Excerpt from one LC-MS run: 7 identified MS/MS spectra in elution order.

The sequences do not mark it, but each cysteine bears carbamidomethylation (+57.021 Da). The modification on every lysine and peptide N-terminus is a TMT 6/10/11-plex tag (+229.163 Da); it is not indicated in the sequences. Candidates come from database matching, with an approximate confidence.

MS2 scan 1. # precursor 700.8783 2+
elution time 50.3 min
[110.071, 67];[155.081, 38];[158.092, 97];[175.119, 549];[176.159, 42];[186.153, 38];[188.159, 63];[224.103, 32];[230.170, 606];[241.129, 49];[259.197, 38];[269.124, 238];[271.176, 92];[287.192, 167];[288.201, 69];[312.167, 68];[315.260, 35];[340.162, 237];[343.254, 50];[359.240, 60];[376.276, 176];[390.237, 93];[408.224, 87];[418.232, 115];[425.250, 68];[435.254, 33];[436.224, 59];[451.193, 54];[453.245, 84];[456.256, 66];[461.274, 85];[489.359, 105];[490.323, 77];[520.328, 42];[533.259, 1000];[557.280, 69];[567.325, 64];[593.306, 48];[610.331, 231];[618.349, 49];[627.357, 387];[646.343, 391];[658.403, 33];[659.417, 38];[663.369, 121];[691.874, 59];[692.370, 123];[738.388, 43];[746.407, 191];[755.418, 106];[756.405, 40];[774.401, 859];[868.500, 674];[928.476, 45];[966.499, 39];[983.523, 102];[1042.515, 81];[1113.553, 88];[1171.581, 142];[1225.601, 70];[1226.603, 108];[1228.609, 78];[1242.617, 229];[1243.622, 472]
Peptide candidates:
1. GMDLQPGNALR (secure, 99%)
Formula: C56[13C]4H102N17[15N]O18S | Neutral mass: 1399.742 Da
Explained peaks:
[110.071, 67] ?;[155.081, 38] internal PG;[158.092, 97] y1-NH3;[175.119, 549] y1;[176.159, 42] ?;[186.153, 38] ?;[188.159, 63] ?;[224.103, 32] ?;[230.170, 606] tag ion;[241.129, 49] ?;[259.197, 38] a1;[269.124, 238] internal PGN;[271.176, 92] y2-NH3;[287.192, 167] b1;[288.201, 69] y2;[312.167, 68] ?;[315.260, 35] ?;[340.162, 237] internal PGNA;[343.254, 50] ?;[359.240, 60] y3;[376.276, 176] ?;[390.237, 93] a2;[408.224, 87] ?;[418.232, 115] b2;[425.250, 68] ?;[435.254, 33] ?;[436.224, 59] ?;[451.193, 54] ?;[453.245, 84] internal PGNAL;[456.256, 66] y4-NH3;[461.274, 85] ?;[489.359, 105] ?;[490.323, 77] ?;[520.328, 42] ?;[533.259, 1000] b3;[557.280, 69] ?;[567.325, 64] ?;[593.306, 48] ?;[610.331, 231] y6-NH3;[618.349, 49] a4;[627.357, 387] y6;[646.343, 391] b4;[658.403, 33] ?;[659.417, 38] ?;[663.369, 121] ?;[691.874, 59] parent-H2O^2;[692.370, 123] parent-NH3^2;[738.388, 43] y7-NH3;[746.407, 191] a5;[755.418, 106] y7;[756.405, 40] ?;[774.401, 859] b5;[868.500, 674] y8;[928.476, 45] b7;[966.499, 39] y9-NH3;[983.523, 102] y9;[1042.515, 81] b8;[1113.553, 88] b9;[1171.581, 142] ?;[1225.601, 70] ?;[1226.603, 108] ?;[1228.609, 78] ?;[1242.617, 229] ?;[1243.622, 472] ?

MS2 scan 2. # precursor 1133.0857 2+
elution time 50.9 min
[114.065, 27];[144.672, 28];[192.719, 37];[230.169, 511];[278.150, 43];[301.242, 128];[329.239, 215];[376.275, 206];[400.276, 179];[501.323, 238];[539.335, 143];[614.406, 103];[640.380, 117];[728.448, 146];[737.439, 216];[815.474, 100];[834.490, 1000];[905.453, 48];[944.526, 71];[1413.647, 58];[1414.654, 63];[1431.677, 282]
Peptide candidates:
1. VATLNSEEENDPPTYK (secure, 99%)
Formula: C93[13C]8H159N21[15N]2O35 | Neutral mass: 2264.157 Da
Explained peaks:
[114.065, 27] ?;[144.672, 28] ?;[192.719, 37] ?;[230.169, 511] tag ion;[278.150, 43] ?;[301.242, 128] a1;[329.239, 215] b1;[376.275, 206] y1;[400.276, 179] b2;[501.323, 238] b3;[539.335, 143] y2;[614.406, 103] b4;[640.380, 117] y3;[728.448, 146] b5;[737.439, 216] y4;[815.474, 100] b6;[834.490, 1000] y5;[905.453, 48] ?;[944.526, 71] b7;[1413.647, 58] ?;[1414.654, 63] b11-NH3;[1431.677, 282] b11

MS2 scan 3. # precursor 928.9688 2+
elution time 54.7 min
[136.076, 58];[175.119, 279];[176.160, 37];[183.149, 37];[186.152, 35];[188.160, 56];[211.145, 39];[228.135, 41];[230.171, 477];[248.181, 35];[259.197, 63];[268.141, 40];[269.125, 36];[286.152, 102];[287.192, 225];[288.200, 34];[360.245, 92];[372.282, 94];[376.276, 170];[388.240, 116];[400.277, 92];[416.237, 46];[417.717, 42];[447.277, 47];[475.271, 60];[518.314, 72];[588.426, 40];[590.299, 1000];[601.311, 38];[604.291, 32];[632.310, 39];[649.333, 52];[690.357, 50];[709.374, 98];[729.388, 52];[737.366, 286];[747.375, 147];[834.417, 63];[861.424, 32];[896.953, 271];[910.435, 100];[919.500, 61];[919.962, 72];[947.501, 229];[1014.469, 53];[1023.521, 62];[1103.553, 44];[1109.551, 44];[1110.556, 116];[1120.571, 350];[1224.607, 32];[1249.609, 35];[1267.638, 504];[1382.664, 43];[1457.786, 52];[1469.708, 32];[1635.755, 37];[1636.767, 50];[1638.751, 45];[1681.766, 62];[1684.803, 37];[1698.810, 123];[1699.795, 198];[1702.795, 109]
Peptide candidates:
1. GTSDFPLYGGGSSVQR (secure, 99%)
Formula: C78[13C]4H126N21[15N]O27 | Neutral mass: 1855.923 Da
Explained peaks:
[136.076, 58] Y immonium;[175.119, 279] y1;[176.160, 37] ?;[183.149, 37] internal PL-CO;[186.152, 35] ?;[188.160, 56] ?;[211.145, 39] internal PL;[228.135, 41] internal VQ;[230.171, 477] tag ion;[248.181, 35] ?;[259.197, 63] a1;[268.141, 40] ?;[269.125, 36] ?;[286.152, 102] y2-NH3;[287.192, 225] b1;[288.200, 34] ?;[360.245, 92] a2;[372.282, 94] ?;[376.276, 170] ?;[388.240, 116] b2;[400.277, 92] ?;[416.237, 46] ?;[417.717, 42] ?;[447.277, 47] a3;[475.271, 60] b3;[518.314, 72] ?;[588.426, 40] ?;[590.299, 1000] b4;[601.311, 38] ?;[604.291, 32] ?;[632.310, 39] ?;[649.333, 52] ?;[690.357, 50] y7;[709.374, 98] a5;[729.388, 52] ?;[737.366, 286] b5;[747.375, 147] y8;[834.417, 63] b6;[861.424, 32] ?;[896.953, 271] ?;[910.435, 100] y9;[919.500, 61] ?;[919.962, 72] parent-H2O^2;[947.501, 229] b7;[1014.469, 53] ?;[1023.521, 62] y10;[1103.553, 44] y11-NH3;[1109.551, 44] ?;[1110.556, 116] b8;[1120.571, 350] y11;[1224.607, 32] b10;[1249.609, 35] ?;[1267.638, 504] y12;[1382.664, 43] y13;[1457.786, 52] ?;[1469.708, 32] y14;[1635.755, 37] ?;[1636.767, 50] ?;[1638.751, 45] ?;[1681.766, 62] ?;[1684.803, 37] ?;[1698.810, 123] ?;[1699.795, 198] ?;[1702.795, 109] ?

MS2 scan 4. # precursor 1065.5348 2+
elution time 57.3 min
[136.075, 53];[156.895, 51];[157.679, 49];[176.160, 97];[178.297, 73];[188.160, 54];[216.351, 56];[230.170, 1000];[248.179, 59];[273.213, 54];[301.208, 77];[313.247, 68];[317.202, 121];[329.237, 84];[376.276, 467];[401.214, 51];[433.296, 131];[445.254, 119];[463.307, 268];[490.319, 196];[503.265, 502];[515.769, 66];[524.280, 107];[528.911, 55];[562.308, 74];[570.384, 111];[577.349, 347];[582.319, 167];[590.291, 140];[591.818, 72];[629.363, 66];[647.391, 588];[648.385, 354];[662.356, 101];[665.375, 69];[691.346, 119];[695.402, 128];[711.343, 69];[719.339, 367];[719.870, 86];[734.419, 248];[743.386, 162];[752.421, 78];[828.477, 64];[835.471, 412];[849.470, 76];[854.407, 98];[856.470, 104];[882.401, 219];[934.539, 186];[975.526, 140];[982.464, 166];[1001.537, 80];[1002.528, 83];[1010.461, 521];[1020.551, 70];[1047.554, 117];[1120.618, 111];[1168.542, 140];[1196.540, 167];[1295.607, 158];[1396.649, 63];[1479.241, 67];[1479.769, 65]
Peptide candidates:
1. SADSEYQWVTSPSSK (probable, 90%)
Formula: C88[13C]8H146N20[15N]2O32 | Neutral mass: 2129.055 Da
Explained peaks:
[136.075, 53] Y immonium;[156.895, 51] ?;[157.679, 49] ?;[176.160, 97] ?;[178.297, 73] ?;[188.160, 54] ?;[216.351, 56] ?;[230.170, 1000] tag ion;[248.179, 59] ?;[273.213, 54] ?;[301.208, 77] ?;[313.247, 68] ?;[317.202, 121] b1;[329.237, 84] ?;[376.276, 467] y1;[401.214, 51] ?;[433.296, 131] ?;[445.254, 119] ?;[463.307, 268] y2;[490.319, 196] ?;[503.265, 502] b3;[515.769, 66] ?;[524.280, 107] ?;[528.911, 55] ?;[562.308, 74] ?;[570.384, 111] ?;[577.349, 347] ?;[582.319, 167] ?;[590.291, 140] b4;[591.818, 72] ?;[629.363, 66] ?;[647.391, 588] y4;[648.385, 354] ?;[662.356, 101] ?;[665.375, 69] ?;[691.346, 119] a5;[695.402, 128] ?;[711.343, 69] ?;[719.339, 367] b5;[719.870, 86] ?;[734.419, 248] y5;[743.386, 162] ?;[752.421, 78] ?;[828.477, 64] ?;[835.471, 412] y6;[849.470, 76] ?;[854.407, 98] a6;[856.470, 104] ?;[882.401, 219] b6;[934.539, 186] y7;[975.526, 140] ?;[982.464, 166] a7;[1001.537, 80] ?;[1002.528, 83] ?;[1010.461, 521] b7;[1020.551, 70] ?;[1047.554, 117] ?;[1120.618, 111] y8;[1168.542, 140] a8;[1196.540, 167] b8;[1295.607, 158] b9;[1396.649, 63] b10;[1479.241, 67] ?;[1479.769, 65] ?

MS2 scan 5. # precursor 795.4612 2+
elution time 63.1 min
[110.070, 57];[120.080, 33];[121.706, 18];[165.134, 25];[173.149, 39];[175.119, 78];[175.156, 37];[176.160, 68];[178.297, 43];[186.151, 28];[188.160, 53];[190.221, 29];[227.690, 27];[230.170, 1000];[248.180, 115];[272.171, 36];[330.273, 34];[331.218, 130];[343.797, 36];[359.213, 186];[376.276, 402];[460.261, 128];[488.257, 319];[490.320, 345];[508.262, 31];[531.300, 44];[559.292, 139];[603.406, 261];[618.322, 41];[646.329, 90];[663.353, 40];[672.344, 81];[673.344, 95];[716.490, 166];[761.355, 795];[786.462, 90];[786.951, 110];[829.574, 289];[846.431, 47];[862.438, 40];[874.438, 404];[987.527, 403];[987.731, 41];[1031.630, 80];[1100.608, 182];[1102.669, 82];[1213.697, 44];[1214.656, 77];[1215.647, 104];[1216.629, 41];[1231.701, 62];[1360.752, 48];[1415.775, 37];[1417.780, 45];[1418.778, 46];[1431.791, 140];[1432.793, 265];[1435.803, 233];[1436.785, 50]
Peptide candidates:
1. EEASDLLLNK (secure, 99%)
Formula: C64[13C]8H122N14[15N]2O23 | Neutral mass: 1588.908 Da
Explained peaks:
[110.070, 57] ?;[120.080, 33] ?;[121.706, 18] ?;[165.134, 25] ?;[173.149, 39] ?;[175.119, 78] ?;[175.156, 37] ?;[176.160, 68] ?;[178.297, 43] ?;[186.151, 28] ?;[188.160, 53] ?;[190.221, 29] ?;[227.690, 27] ?;[230.170, 1000] tag ion;[248.180, 115] ?;[272.171, 36] ?;[330.273, 34] ?;[331.218, 130] a1;[343.797, 36] ?;[359.213, 186] b1;[376.276, 402] y1;[460.261, 128] a2;[488.257, 319] b2;[490.320, 345] y2;[508.262, 31] ?;[531.300, 44] a3;[559.292, 139] b3;[603.406, 261] y3;[618.322, 41] ?;[646.329, 90] b4;[663.353, 40] ?;[672.344, 81] ?;[673.344, 95] ?;[716.490, 166] y4;[761.355, 795] b5;[786.462, 90] parent-H2O^2;[786.951, 110] parent-NH3^2;[829.574, 289] y5;[846.431, 47] ?;[862.438, 40] ?;[874.438, 404] b6;[987.527, 403] b7;[987.731, 41] ?;[1031.630, 80] y7;[1100.608, 182] b8;[1102.669, 82] y8;[1213.697, 44] y9-H2O;[1214.656, 77] b9;[1215.647, 104] ?;[1216.629, 41] ?;[1231.701, 62] y9;[1360.752, 48] ?;[1415.775, 37] ?;[1417.780, 45] ?;[1418.778, 46] ?;[1431.791, 140] ?;[1432.793, 265] ?;[1435.803, 233] ?;[1436.785, 50] ?

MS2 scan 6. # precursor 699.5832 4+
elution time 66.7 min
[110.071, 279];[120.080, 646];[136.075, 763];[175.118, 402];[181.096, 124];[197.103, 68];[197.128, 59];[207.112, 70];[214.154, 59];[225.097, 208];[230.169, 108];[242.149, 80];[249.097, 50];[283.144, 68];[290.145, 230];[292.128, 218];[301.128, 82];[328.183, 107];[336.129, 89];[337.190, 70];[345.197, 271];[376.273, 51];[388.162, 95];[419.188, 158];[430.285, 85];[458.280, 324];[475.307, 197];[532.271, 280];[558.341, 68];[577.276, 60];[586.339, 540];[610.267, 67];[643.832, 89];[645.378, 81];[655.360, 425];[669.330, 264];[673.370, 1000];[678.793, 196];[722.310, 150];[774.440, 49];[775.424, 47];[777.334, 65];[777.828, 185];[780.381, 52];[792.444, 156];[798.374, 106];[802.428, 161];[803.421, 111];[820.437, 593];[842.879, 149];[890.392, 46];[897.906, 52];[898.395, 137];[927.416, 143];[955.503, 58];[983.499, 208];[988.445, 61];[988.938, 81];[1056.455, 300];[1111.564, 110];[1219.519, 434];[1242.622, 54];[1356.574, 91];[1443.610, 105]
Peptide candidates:
1. DLQSFYQLQSHYEEEHLEDR (secure, 99%)
Formula: C120[13C]4H180N31[15N]O42 | Neutral mass: 2794.304 Da
Explained peaks:
[110.071, 279] H immonium;[120.080, 646] F immonium;[136.075, 763] Y immonium;[175.118, 402] y1;[181.096, 124] ?;[197.103, 68] internal SH-CO;[197.128, 59] ?;[207.112, 70] ?;[214.154, 59] internal LQ-CO;[225.097, 208] internal SH;[230.169, 108] tag ion;[242.149, 80] internal LQ;[249.097, 50] ?;[283.144, 68] ?;[290.145, 230] y2;[292.128, 218] internal YQ;[301.128, 82] internal HY;[328.183, 107] ?;[336.129, 89] ?;[337.190, 70] ?;[345.197, 271] b1;[376.273, 51] ?;[388.162, 95] internal SHY;[419.188, 158] y3;[430.285, 85] a2;[458.280, 324] b2;[475.307, 197] ?;[532.271, 280] y4;[558.341, 68] a3;[577.276, 60] ?;[586.339, 540] b3;[610.267, 67] y9^2;[643.832, 89] ?;[645.378, 81] a4;[655.360, 425] b4-H2O;[669.330, 264] y5;[673.370, 1000] b4;[678.793, 196] y10^2;[722.310, 150] y11^2;[774.440, 49] ?;[775.424, 47] ?;[777.334, 65] y12-H2O^2;[777.828, 185] y12-NH3^2;[780.381, 52] b11-NH3^2;[792.444, 156] a5;[798.374, 106] y6;[802.428, 161] b5-H2O;[803.421, 111] ?;[820.437, 593] b5;[842.879, 149] y13^2;[890.392, 46] ?;[897.906, 52] y14-H2O^2;[898.395, 137] y14-NH3^2;[927.416, 143] y7;[955.503, 58] a6;[983.499, 208] b6;[988.445, 61] y15^2;[988.938, 81] y15^2 isotope;[1056.455, 300] y8;[1111.564, 110] b7;[1219.519, 434] y9;[1242.622, 54] ?;[1356.574, 91] y10;[1443.610, 105] y11

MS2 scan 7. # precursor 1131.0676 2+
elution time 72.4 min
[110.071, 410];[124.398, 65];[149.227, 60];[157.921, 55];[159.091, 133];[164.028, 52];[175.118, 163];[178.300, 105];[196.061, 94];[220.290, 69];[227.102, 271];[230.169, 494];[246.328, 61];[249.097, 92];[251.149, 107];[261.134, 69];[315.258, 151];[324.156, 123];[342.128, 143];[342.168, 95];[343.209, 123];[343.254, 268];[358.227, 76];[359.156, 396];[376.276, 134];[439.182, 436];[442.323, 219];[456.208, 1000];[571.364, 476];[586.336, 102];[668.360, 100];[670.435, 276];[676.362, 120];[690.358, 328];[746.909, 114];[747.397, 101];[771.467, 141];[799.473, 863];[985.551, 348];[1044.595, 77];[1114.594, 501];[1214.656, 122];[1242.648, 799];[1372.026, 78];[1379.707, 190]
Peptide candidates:
1. LVEVEWEQHLAQNPPEN (secure, 99%)
Formula: C98[13C]4H154N25[15N]O32 | Neutral mass: 2260.121 Da
Explained peaks:
[110.071, 410] H immonium;[124.398, 65] ?;[149.227, 60] ?;[157.921, 55] ?;[159.091, 133] W immonium;[164.028, 52] ?;[175.118, 163] ?;[178.300, 105] ?;[196.061, 94] ?;[220.290, 69] ?;[227.102, 271] internal PE;[230.169, 494] tag ion;[246.328, 61] ?;[249.097, 92] ?;[251.149, 107] internal HL;[261.134, 69] ?;[315.258, 151] a1;[324.156, 123] internal PPE;[342.128, 143] y3-NH3;[342.168, 95] ?;[343.209, 123] ?;[343.254, 268] b1;[358.227, 76] ?;[359.156, 396] y3;[376.276, 134] ?;[439.182, 436] y4-NH3;[442.323, 219] b2;[456.208, 1000] y4;[571.364, 476] b3;[586.336, 102] ?;[668.360, 100] ?;[670.435, 276] b4;[676.362, 120] ?;[690.358, 328] b9^2;[746.909, 114] b10^2;[747.397, 101] ?;[771.467, 141] ?;[799.473, 863] b5;[985.551, 348] b6;[1044.595, 77] ?;[1114.594, 501] b7;[1214.656, 122] a8;[1242.648, 799] b8;[1372.026, 78] ?;[1379.707, 190] b9

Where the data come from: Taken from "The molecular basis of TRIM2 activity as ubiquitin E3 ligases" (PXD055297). The study covers Homo sapiens and Mus musculus. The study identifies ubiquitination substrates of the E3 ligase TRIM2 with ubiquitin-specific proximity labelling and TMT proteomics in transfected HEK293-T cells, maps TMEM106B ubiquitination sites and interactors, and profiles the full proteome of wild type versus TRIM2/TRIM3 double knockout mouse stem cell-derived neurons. Experimental condition: method: TMT isobaric labelling, high pH reversed-phase fractionation, nanoLC-MS/MS DDA; fraction: fraction 10. Digestion protease: trypsin. The method of fragmentation was HCD.